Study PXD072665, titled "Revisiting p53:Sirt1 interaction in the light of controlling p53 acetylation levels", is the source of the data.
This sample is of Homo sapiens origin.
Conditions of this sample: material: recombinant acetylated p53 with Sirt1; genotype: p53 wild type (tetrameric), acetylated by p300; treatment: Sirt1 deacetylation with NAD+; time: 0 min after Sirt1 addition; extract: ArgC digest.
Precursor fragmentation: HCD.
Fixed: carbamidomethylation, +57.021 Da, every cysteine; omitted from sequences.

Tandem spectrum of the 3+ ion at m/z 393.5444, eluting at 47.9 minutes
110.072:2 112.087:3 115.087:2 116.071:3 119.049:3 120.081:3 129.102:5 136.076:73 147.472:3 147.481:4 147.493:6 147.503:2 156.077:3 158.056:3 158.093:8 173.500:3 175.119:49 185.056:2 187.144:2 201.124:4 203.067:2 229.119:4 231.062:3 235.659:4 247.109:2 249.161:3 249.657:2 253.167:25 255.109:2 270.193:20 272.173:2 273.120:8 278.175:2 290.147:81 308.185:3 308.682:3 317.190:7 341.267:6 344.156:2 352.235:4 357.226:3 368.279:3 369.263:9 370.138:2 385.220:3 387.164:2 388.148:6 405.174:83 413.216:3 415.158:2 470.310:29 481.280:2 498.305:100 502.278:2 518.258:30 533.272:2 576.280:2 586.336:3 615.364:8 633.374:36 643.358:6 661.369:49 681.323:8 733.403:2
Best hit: LRVEYLDDR, 99%
Modifications: none; Molecular formula: C51H83N15O17; Theoretical neutral mass: 1177.6091 Da; Precursor error: +1.9 ppm; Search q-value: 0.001; Source protein: Cellular tumor antigen p53 (TP53, P04637); Position in protein: 201-209; Peptide ends: one end was not made by the enzyme
Fragment ions: imm R-17 at 112.087, imm Y at 136.076, y1-17 at 158.093, y1 at 175.119, int(VE-28) at 201.124, int(DD-28) at 203.067, int(VE) at 229.119, int(DD) at 231.062, b4^2 at 249.657, b2-17 at 253.167, b2 at 270.193, y2-17 at 273.120, y2 at 290.147, a3 at 341.267, b3-17 at 352.235, b3 at 369.263, int(RVE) at 385.220, y3-18 at 387.164, y3-17 at 388.148, y3 at 405.174, a4 at 470.310, b4-17 at 481.280, b4 at 498.305, y4 at 518.258, y8^2 at 533.272, a5 at 633.374, b5-18 at 643.358, b5 at 661.369, y5 at 681.323